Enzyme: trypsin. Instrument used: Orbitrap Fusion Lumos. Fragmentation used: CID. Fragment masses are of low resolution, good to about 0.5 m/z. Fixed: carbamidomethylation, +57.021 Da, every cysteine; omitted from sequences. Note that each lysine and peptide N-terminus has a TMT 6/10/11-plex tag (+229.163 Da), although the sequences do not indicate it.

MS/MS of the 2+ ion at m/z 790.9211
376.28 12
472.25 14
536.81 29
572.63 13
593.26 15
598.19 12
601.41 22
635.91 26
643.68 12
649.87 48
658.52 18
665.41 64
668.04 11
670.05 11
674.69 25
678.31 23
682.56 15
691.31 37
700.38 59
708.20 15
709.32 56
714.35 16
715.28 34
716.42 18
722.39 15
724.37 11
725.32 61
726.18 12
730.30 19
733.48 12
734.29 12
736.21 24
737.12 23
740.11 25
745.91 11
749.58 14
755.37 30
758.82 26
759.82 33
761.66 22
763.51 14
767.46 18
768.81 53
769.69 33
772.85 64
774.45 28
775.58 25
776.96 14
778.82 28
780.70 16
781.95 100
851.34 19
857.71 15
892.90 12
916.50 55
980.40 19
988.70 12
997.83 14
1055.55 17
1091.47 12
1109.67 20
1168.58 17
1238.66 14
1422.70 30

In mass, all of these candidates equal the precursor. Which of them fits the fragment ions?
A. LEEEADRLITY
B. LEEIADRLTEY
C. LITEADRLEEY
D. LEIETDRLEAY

Option A. Matching the b and y ions to the spectrum gives 14 for A, 8 for B, 4 for C and 5 for D.

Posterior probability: 99%
Peak identities: b2+ 472.25 | b3+ 601.41 | b9++ 649.87 | y5+ 665.41 | b10++ 700.38 | b4+ 730.30 | p-H2O++ 781.95 | y7+ 851.34 | b6+ 916.50 | y8+ 980.40 | b7-NH3+ 1055.55 | y9+ 1109.67 | b8-NH3+ 1168.58 | y10+ 1238.66